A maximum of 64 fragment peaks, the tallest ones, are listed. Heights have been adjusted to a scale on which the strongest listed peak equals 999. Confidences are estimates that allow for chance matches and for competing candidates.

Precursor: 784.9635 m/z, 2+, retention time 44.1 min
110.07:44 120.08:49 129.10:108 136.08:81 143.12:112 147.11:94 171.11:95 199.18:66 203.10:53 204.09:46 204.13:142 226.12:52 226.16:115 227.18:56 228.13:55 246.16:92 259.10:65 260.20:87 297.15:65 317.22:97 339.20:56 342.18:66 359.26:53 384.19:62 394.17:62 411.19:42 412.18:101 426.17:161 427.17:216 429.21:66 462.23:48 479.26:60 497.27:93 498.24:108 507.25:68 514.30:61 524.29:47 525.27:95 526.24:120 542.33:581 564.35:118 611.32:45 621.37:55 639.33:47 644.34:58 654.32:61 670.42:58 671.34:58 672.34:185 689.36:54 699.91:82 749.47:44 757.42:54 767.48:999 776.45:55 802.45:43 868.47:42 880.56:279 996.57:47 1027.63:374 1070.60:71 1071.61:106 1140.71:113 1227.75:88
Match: GLGNSLFIPKPQIGK
ID confidence: high
Monoisotopic mass: 1567.9086 Da
Backbone bonds with an ion: 12 of 14
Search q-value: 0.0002
Taxon: Psylliodes chrysocephalus
Observed mass: 1567.912 Da
Residues whose order the peaks leave open: G1-L2, P11-Q12
Ion assignments: y7 767.48 | y5 542.33 | y9 1027.63 | y8 880.56 | b7-NH3 672.34 | y2 204.13 | int(PKPQI) 564.35 | int(PK) 226.16 | y10 1140.71 | a2 143.12 | y1-H2O 129.10 | b5-NH3 412.18 | y3 317.22 | b2 171.11 | b6-NH3 525.27 | y1 147.11 | y11 1227.75 | y13(2+) 699.91 | b4 342.18 | b5 429.21 | int(GNS) 259.10 | b10(2+) 514.30 | y6 670.42 | int(PQI) 339.20 | int(PKPQIG) 621.37 | precursor-NH3(2+) 776.45 | b3 228.13 | b7 689.36 | int(PQ) 226.12 | F immonium 120.08 | b8 802.45 | b5-H2O 411.19

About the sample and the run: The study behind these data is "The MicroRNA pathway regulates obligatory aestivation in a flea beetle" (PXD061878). The sample was obtained from Psylliodes chrysocephalus. Conditions of this sample: material: whole body, adult females (pool of 4). Digestion enzyme: trypsin. Fragment spectra were generated by HCD and measured on Q Exactive.